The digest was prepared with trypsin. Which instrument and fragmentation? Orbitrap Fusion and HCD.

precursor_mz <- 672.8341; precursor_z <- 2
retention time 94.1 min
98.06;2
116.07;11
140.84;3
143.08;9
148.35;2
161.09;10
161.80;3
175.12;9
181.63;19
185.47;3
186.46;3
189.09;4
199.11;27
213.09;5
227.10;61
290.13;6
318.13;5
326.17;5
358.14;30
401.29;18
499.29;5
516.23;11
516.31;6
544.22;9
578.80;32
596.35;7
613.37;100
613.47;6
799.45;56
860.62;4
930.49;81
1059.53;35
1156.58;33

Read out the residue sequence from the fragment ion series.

The precursor is at m/z 672.8341, its charge is 2+, and its neutral mass is 1343.654 Da.

y series, read from the C-terminus, beginning at water plus a proton (19.018):
y1 175.12: +156.10 = R
y3 401.29: +226.17 = possibly L/I + L/I
y4 516.31: +115.02 = D
y5 613.37: +97.06 = P
y6 799.45: +186.08 = W
y7 930.49: +131.04 = M
y8 1059.53: +129.04 = E
y9 1156.58: +97.05 = P
Taking the last y ion from MH+ leaves 188.08 = a gap that may be G + M, or S + T (this step gives no order)

The steps fix [188.08 Da]PEMWPD[226.17 Da]R, where a mass stands for residues that they leave open.

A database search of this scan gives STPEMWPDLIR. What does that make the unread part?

188.08 Da is ST, whose residues add up to 188.080.
226.17 Da is LI, whose residues add up to 226.168.
Peptide mass: 1343.654 Da (calculated).

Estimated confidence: 0.99
Peak assignments: a2 (161.09) | y1 (175.12) | b2 (189.09) | internal TP (199.11) | internal PD (213.09) | internal PE (227.10) | internal MW-28 (290.13) | internal MW (318.13) | internal PDL (326.17) | internal PEM (358.14) | y3 (401.29) | y4-17 (499.29) | y4 (516.31) | internal PEMW (544.22) | y9(2+) (578.80) | y5-17 (596.35) | y5 (613.37) | y6 (799.45) | y7 (930.49) | y8 (1059.53) | y9 (1156.58)